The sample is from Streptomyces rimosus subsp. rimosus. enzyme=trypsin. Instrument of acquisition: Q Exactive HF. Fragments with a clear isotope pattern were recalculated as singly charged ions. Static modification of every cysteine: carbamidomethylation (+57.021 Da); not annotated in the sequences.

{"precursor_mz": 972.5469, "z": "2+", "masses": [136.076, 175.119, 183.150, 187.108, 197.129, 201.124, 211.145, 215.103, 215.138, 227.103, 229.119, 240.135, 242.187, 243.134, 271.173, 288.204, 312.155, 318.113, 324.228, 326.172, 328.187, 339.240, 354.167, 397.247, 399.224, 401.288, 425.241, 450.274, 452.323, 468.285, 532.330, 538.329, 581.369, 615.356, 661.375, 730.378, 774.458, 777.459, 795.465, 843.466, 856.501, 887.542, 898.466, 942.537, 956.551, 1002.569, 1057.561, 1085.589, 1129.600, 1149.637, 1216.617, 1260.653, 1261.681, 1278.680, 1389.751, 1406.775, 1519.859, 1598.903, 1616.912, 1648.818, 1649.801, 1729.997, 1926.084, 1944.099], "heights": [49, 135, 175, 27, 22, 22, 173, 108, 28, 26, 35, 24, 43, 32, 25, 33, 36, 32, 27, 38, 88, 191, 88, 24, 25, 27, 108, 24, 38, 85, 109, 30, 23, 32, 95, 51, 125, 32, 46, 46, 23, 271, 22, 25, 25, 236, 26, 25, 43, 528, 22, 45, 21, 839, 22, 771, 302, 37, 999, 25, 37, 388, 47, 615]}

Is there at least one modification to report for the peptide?
No, none.

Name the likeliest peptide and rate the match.
VDLPLKEFDLLEMLLR - firm

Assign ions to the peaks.
175.119: y1; 183.150: int. LP-CO; 187.108: a2; 201.124: int. DL-CO; 211.145: int. LP; 215.103: b2; 215.138: int. LE-CO; 229.119: int. DL; 242.187: int. LK; 243.134: int. LE; 288.204: y2; 324.228: int. LPL; 326.172: int. DLP; 328.187: b3; 339.240: int. PLK; 397.247: a4; 401.288: y3; 425.241: b4; 452.323: int. LPLK; 468.285: int. PLKE; 532.330: y4; 538.329: b5; 615.356: int. PLKEF; 661.375: y5; 730.378: int. PLKEFD; 774.458: y6; 777.459: b7-H2O; 795.465: b7; 856.501: y14-H2O^2; 887.542: y7; 942.537: b8; 1002.569: y8; 1057.561: b9; 1149.637: y9; 1278.680: y10; 1389.751: y11-NH3; 1406.775: y11; 1519.859: y12; 1598.903: y13-H2O; 1616.912: y13; 1729.997: y14; 1944.099: p

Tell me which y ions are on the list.
y1, y2, y3, y4, y5, y6, y7, y8, y9, y10, y11, y12, y13 and y14.

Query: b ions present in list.
b2, b3, b4, b5, b7, b8 and b9.

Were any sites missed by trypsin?
After K6; 1 in total.

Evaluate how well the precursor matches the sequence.
The expected m/z is 972.5474, making the error -0.5 ppm.